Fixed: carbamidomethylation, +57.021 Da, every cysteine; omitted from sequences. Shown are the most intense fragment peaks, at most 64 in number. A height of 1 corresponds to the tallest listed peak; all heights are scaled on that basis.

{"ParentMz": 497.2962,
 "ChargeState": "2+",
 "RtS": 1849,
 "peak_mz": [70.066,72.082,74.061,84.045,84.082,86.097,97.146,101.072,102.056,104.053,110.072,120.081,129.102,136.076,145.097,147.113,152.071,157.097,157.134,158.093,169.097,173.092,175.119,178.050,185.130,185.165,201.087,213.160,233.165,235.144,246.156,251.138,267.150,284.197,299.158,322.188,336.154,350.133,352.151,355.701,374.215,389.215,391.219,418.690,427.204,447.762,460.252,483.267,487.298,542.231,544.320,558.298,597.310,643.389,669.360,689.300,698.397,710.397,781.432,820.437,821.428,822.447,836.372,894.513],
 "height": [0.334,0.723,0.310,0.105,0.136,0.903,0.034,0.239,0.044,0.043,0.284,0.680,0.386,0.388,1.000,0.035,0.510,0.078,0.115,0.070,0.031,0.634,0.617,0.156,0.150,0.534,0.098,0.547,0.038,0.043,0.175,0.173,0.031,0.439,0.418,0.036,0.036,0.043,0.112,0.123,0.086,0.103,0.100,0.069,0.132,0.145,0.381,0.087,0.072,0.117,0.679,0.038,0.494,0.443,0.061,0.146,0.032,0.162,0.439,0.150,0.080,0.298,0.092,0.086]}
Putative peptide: VLALHAVDR (99%)
Mass error: +1.1 ppm
Matched intensity: 45%
Cleavages seen: 7 of 8
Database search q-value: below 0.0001
From protein: DNA translocase FtsK (Pden_2673, A1B5G6)
Organism: Paracoccus denitrificans
Observed mass: 992.578 Da
Ions assigned: 175.119 is y1, 389.215 is y3, 460.252 is y4, 597.310 is y5, 299.158 is y5++, 710.397 is y6, 355.701 is y6++, 781.432 is y7, 391.219 is y7++, 894.513 is y8, 447.762 is y8++, 213.160 is b2, 284.197 is b3, 158.093 is y1-NH3, 185.165 is a2, 157.134 is int LA-CO, 185.130 is int LA, 322.188 is int ALH, 72.082 is imm V, 86.097 is imm L/I, 110.072 is imm H

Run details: The material is from Paracoccus denitrificans PD1222. The sample: strain: PD1222; material: cells; time: mid-exponential phase; extract: SDS lysate, tryptic peptides (SP3). Cleavage enzyme: trypsin. The instrument used was Q Exactive.